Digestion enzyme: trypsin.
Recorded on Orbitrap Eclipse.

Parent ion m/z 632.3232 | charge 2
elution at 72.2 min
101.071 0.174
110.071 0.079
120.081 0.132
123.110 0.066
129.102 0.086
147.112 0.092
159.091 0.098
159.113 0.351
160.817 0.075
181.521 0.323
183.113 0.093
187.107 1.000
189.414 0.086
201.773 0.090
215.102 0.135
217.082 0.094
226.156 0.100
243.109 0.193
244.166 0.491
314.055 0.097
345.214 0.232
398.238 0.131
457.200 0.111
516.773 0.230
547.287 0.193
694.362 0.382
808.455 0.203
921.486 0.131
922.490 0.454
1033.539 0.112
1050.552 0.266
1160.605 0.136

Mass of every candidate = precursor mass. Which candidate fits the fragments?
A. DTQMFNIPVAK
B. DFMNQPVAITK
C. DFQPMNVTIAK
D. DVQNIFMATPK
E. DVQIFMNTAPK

Result: D, DVQNIFMATPK. Tally of matched b and y ions: 2 for A, 1 for B, 1 for C, 8 for D and 4 for E.

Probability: 0.99
Fragment matches: 101.07: Imm-Q | 120.08: Imm-F | 129.10: y1-H2O | 147.11: y1 | 187.11: a2 | 215.10: b2 | 226.16: y2-H2O | 243.11: int(QN) | 244.17: y2 | 345.21: y3 | 398.24: y4-H2O | 457.20: b4 | 547.29: y5 | 694.36: y6 | 921.49: y8